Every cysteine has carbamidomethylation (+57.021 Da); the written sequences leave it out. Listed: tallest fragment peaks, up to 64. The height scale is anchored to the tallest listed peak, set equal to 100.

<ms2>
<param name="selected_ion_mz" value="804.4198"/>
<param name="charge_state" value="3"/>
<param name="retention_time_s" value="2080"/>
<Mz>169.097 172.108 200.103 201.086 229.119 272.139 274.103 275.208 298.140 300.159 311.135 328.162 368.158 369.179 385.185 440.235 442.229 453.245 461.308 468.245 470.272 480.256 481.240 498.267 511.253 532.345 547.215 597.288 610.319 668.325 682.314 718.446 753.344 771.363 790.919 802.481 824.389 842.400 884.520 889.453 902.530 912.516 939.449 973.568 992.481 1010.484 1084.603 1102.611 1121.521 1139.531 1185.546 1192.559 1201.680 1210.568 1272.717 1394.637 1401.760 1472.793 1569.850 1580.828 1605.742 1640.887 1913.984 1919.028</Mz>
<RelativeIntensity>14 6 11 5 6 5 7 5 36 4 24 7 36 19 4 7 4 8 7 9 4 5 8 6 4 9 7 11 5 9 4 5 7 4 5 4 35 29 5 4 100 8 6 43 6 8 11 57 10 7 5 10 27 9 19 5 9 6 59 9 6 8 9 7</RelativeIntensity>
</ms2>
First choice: QAQGISDAAPAEAVEAPSSVASVKK (confident)
Chemical formula: C102H171N29O38; Monoisotopic mass: 2410.2340 Da; Precursor mass error: +1.5 ppm; Bonds covered: 17 of 24; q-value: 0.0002; Source protein: Ribosomal protein L19 (LOC112274873, A9SUU6); Protein positions: 181-205; Precursor neutral mass: 2410.238 Da
Annotation: int(AP) at 169.10; a(2) at 172.11; b(2) at 200.10; int(AE) at 201.09; int(VE) at 229.12; int(SDA) at 274.10; y(2) at 275.21; int(PAE) at 298.14; b(3)-NH3 at 311.14; b(3) at 328.16; b(4)-NH3 at 368.16; int(APAE) at 369.18; b(4) at 385.19; int(PSSVA) at 442.23; y(4) at 461.31; int(PAEAV) at 468.25; a(5) at 470.27; b(5)-H2O at 480.26; b(5)-NH3 at 481.24; b(5) at 498.27; y(5) at 532.35; int(PAEAVE) at 597.29; b(7)-H2O at 682.31; y(7) at 718.45; b(8) at 771.36; b(9)-H2O at 824.39; b(9) at 842.40; y(9)-H2O at 884.52; y(9) at 902.53; b(10) at 939.45; y(10) at 973.57; b(11)-H2O at 992.48; b(11) at 1010.48; y(11)-H2O at 1084.60; y(11) at 1102.61; b(12)-H2O at 1121.52; b(12) at 1139.53; b(13)-H2O at 1192.56; y(12) at 1201.68; b(13) at 1210.57; y(13) at 1272.72; y(14) at 1401.76; y(15) at 1472.79; y(16) at 1569.85; y(17) at 1640.89; y(20) at 1913.98

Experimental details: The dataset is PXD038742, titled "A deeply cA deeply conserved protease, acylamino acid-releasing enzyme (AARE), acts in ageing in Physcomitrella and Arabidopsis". The study examines the role of acylamino acid-releasing enzymes (AARE), proteases acting on oxidized proteins, in plant ageing in the moss Physcomitrella and in Arabidopsis. Proteomics here covers immunoprecipitations of Citrine-tagged PpAARE isoforms from Physcomitrella protonema to identify the tagged protein and its interaction partners, including other AARE isoforms. Sample details: organism: Physcomitrella patens. Protease used: trypsin. Mass spectrometer: Q Exactive.